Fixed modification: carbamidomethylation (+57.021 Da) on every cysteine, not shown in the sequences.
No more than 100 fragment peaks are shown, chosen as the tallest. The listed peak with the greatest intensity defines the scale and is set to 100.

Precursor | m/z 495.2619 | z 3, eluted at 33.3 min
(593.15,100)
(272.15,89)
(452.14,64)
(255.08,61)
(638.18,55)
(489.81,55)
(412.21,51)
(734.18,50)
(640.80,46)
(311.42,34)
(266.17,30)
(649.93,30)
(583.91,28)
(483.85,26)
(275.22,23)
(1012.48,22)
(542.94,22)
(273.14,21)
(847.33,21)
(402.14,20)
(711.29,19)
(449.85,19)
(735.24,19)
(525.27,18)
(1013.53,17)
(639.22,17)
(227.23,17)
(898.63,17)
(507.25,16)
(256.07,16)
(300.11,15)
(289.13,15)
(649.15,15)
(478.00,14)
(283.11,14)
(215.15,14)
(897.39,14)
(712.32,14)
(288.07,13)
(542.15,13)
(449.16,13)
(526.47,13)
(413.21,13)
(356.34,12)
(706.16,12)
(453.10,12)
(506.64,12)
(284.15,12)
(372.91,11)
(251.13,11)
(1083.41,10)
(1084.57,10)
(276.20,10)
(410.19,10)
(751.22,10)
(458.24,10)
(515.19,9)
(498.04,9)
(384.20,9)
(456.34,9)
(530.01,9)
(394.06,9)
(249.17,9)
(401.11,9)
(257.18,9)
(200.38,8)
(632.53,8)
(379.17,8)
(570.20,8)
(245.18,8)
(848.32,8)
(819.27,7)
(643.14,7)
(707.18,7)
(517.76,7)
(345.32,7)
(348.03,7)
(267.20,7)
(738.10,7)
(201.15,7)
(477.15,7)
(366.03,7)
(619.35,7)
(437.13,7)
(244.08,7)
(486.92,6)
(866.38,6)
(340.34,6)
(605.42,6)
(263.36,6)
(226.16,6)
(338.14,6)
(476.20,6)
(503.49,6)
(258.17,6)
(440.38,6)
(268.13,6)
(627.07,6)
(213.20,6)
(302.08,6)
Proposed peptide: WLTADGEWIHKK - confident, 99%
Error: +1.3 ppm
Backbone bonds with an ion: 8 of 11
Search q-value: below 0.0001
Species: Bacillus subtilis
Neutral mass: 1482.764 Da
Order taken from the database: W1-L2, G6-E7
Annotated peaks: 275.22 y2; 412.21 y3; 525.27 y4; 711.29 y5; 897.39 y7; 449.16 y7^2+; 1012.48 y8; 506.64 y8^2+; 542.15 y9^2+; 593.15 y10^2+; 300.11 b2; 401.11 b3; 605.42 b10^2+; 272.15 a2; 413.21 y3 iso1; 1013.53 y8 iso1

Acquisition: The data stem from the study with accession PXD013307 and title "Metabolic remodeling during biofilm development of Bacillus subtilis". The specimen is from Bacillus subtilis subsp. subtilis NCIB 3610 = ATCC 6051 = DSM 10. Experimental condition: strain: NCIB 3610; material: pellicle biofilm cells; time: 28 h. The enzyme used for digestion was trypsin. Acquired with HCD fragmentation. The fragment scans are low resolution (about ±0.5 m/z).